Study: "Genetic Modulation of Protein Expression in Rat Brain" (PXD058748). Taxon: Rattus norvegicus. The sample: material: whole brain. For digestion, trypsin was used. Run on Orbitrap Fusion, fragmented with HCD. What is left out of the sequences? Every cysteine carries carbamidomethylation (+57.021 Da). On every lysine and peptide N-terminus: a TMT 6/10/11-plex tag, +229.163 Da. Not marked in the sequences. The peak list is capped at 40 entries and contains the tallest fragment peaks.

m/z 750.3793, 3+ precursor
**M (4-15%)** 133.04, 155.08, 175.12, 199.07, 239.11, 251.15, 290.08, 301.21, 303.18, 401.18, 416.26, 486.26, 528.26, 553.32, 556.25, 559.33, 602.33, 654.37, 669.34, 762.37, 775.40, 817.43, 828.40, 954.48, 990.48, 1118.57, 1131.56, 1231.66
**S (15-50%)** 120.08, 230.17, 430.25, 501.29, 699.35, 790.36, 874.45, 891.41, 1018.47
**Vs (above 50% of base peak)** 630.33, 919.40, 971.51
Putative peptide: AEAECEVLFPGYTHLQR [confident, 99%]
Mods: only the fixed ones
Chemical formula: C97[13C]4H154N25[15N]O30S
Monoisotopic mass: 2248.1149 Da
Matched intensity: 89%
From protein: Argininosuccinate lyase (Asl, P20673)
Location: 147-163
Observed mass: 2248.116 Da
Residues whose order the peaks leave open: none
Assigned peaks:
- b6, 919.40
- y8, 971.51
- b4, 630.33
- b5, 790.36
- b7, 1018.47
- b3, 501.29
- immonium F, 120.08
- a6, 891.41
- b2, 430.25
- y7, 874.45
- cleaved tag, 230.17
- internal PGYTH, 556.25
- a5, 762.37
- y9, 1118.57
- y1, 175.12
- y5, 654.37
- y4, 553.32
- internal EC, 290.08
- y3, 416.26
- a4, 602.33
- y8^2, 486.26
- internal PGYTHL, 669.34
- b1, 301.21
- y8-17, 954.48
- a7, 990.48
- internal HL, 251.15
- internal PG, 155.08
- b8, 1131.56
- internal TH, 239.11
- y10, 1231.66
- immonium C(cam), 133.04
- y2, 303.18
- y6, 817.43